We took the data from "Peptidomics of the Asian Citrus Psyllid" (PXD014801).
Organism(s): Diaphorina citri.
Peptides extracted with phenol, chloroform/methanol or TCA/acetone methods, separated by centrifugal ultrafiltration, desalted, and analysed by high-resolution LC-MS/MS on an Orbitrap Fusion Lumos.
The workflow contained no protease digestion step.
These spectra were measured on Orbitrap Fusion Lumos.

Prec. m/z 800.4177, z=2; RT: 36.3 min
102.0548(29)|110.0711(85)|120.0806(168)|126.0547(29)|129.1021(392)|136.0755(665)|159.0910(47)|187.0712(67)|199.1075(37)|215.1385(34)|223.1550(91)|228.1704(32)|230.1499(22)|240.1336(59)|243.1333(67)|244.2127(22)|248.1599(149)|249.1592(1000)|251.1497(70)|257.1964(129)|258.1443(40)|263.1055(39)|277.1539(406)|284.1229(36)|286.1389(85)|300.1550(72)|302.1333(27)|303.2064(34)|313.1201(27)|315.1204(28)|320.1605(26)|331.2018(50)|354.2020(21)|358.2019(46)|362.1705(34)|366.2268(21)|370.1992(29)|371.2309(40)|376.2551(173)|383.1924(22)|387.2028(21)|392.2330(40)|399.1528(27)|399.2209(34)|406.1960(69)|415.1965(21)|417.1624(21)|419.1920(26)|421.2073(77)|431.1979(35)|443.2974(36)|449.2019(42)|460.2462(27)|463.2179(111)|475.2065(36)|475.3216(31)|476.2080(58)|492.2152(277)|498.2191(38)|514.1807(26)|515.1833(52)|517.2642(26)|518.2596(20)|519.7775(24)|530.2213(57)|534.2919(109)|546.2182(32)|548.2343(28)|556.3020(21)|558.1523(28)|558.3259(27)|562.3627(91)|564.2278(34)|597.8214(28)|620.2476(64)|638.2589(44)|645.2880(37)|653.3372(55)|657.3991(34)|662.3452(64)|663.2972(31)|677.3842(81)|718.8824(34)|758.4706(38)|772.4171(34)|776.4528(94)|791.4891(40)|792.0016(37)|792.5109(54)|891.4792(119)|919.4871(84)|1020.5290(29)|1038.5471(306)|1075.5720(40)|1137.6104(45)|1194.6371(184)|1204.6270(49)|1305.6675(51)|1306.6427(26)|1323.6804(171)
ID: YLEGVFDVDSVKKT, probability 0.99
Modifications: none; Monoisotopic mass: 1598.8192 Da; Precursor error: +1.0 ppm; Bonds covered: 12 of 13; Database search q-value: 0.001; Protein: Uncharacterized protein LOC103510457 isoform X1 (LOC103510457, A0A1S4ECX3); Precursor neutral mass: 1598.821 Da
Ion assignments: 102.0548 y1-H2O, 120.0806 immonium F, 136.0755 immonium Y, 187.0712 int(EG), 215.1385 int(LE-CO), 228.1704 int(VK), 230.1499 y2-H2O, 243.1333 int(LE), 248.1599 y2, 249.1592 a2, 257.1964 int(KK), 277.1539 b2, 284.1229 int(VDS-H2O), 286.1389 int(EGV), 300.1550 int(LEG), 302.1333 int(VDS), 362.1705 int(VFD), 376.2551 y3, 399.2209 int(LEGV), 406.1960 b3, 417.1624 int(DVDS), 419.1920 int(GVFD), 443.2974 int(SVKK), 463.2179 b4, 475.3216 y4, 519.7775 y9²⁺, 562.3627 y5, 597.8214 y11²⁺, 653.3372 y12-H2O²⁺, 662.3452 y12²⁺, 677.3842 y6, 718.8824 y13²⁺, 776.4528 y7, 891.4792 y8, 1020.5290 y9-H2O, 1038.5471 y9, 1137.6104 y10, 1194.6371 y11, 1305.6675 y12-H2O, 1306.6427 y12-NH3, 1323.6804 y12